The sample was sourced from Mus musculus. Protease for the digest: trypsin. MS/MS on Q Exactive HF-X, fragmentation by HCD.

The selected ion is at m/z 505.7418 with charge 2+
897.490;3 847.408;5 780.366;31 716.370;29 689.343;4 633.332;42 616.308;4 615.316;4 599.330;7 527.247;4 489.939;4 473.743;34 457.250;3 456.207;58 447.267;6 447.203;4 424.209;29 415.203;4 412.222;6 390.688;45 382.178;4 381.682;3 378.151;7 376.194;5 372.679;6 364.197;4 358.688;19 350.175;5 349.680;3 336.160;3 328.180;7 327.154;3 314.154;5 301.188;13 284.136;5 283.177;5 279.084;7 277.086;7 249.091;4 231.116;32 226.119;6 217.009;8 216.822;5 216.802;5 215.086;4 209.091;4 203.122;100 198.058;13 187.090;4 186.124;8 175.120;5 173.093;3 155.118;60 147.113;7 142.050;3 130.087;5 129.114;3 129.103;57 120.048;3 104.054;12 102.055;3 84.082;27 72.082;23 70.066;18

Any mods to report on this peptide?
Reportable modification: yes; oxidation on M3.

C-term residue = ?
K, lysine.

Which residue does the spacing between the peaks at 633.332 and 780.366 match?
Difference 147.034, in line with methionine (M) with oxidation (residue mass 147.035).

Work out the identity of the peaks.
- imm(V), 72.082
- imm(K-NH3), 84.082
- imm(E), 102.055
- imm(M), 104.054
- y1-H2O, 129.103
- imm(R), 129.114
- y1-NH3, 130.087
- y1, 147.113
- a2, 203.122
- b2, 231.116
- internal M[Oxidation]E-CO, 249.091
- internal M[Oxidation]E, 277.086
- internal MM[Oxidation], 279.084
- b3-CH4SO, 314.154
- y7-CH4SO(2+), 358.688
- b3, 378.151
- y7-H2O(2+), 381.682
- y7(2+), 390.688
- y8-CH4SO(2+), 424.209
- y8-H2O(2+), 447.203
- y4, 447.267
- y8(2+), 456.207
- precursor-CH4SO(2+), 473.743
- y6-H2O, 615.316
- y6-NH3, 616.308
- y6, 633.332
- y7-CH4SO, 716.370
- y7, 780.366
- y8-CH4SO, 847.408

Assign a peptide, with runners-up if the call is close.
1. VMM[Oxidation]EGGRSK [near certain]

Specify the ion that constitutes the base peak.
The identity of the m/z 203.122 peak is a2: the first 2 residues (VM), charge 1+, minus CO.

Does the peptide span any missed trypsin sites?
1, C-terminal to R7.

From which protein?
Polyadenylate-binding protein 1 (Pabpc1, P29341), residues 325 to 333.

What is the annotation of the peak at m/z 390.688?
It is y7(2+) at m/z 390.688: the last 7 residues (MEGGRSK), charge 2+.